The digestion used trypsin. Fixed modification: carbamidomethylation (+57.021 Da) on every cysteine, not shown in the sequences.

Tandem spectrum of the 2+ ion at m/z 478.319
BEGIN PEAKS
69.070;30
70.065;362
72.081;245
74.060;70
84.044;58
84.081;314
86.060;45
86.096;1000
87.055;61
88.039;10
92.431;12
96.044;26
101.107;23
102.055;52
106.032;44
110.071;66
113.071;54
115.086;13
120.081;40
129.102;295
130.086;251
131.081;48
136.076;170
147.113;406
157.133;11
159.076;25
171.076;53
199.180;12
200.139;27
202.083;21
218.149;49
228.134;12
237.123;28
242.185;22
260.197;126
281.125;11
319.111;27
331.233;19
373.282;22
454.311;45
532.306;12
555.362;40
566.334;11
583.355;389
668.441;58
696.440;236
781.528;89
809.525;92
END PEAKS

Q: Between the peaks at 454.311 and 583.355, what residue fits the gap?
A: The separation is 129.044, consistent with glutamate (E) at residue mass 129.043.

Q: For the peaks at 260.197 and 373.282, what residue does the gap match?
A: The spacing of 113.085 matches leucine or isoleucine (L/I), whose residue mass is 113.084.

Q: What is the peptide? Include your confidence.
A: RALLEILK, 95%

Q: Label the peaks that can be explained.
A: 86.096 imm(L/I); 147.113 y1; 583.355 b5; 84.081 imm(K-17); 129.102 y1-18; 130.086 y1-17; 696.440 b6; 260.197 y2; 809.525 b7; 781.528 a7; 668.441 a6; 84.044 imm(E-18); 102.055 imm(E); 454.311 b4; 555.362 a5; 101.107 imm(K); 373.282 y3; 242.185 y2-18; 566.334 b5-17

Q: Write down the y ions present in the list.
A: y1, y2 and y3.

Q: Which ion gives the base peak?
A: m/z 86.096 is due to imm(L/I), that is, the immonium ion of leucine or isoleucine.

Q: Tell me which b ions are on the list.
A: b4, b5, b6 and b7.